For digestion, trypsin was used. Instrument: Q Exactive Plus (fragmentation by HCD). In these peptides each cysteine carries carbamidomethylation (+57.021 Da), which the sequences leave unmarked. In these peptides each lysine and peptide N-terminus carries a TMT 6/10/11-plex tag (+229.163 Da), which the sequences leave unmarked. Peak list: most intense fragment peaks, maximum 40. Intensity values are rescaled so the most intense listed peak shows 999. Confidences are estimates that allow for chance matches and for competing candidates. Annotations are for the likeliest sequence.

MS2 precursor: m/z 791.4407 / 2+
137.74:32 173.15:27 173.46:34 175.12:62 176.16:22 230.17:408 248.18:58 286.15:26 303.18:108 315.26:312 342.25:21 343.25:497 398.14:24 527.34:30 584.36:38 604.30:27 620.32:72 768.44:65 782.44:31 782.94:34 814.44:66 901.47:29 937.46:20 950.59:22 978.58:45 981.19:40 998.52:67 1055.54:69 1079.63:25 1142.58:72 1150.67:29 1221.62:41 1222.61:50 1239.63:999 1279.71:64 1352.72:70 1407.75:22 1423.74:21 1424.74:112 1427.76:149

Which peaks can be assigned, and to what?
m/z 175.12: y(1)
m/z 230.17: cleaved tag
m/z 286.15: y(2)-NH3
m/z 303.18: y(2)
m/z 315.26: a(1)
m/z 343.25: b(1)
m/z 527.34: b(3)
m/z 584.36: b(4)
m/z 604.30: y(5)
m/z 620.32: y(12)++
m/z 768.44: b(6)
m/z 782.44: parent-H2O++
m/z 782.94: parent-H2O++ isotope
m/z 814.44: y(7)
m/z 901.47: y(8)
m/z 950.59: a(8)
m/z 978.58: b(8)
m/z 998.52: y(9)
m/z 1055.54: y(10)
m/z 1079.63: b(9)
m/z 1142.58: y(11)
m/z 1150.67: b(10)
m/z 1221.62: y(12)-H2O
m/z 1222.61: y(12)-NH3
m/z 1239.63: y(12)
m/z 1279.71: b(11)

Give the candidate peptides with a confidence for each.
LPSGPSPITAEQR
Confidence: 0.99
Alternatives: none found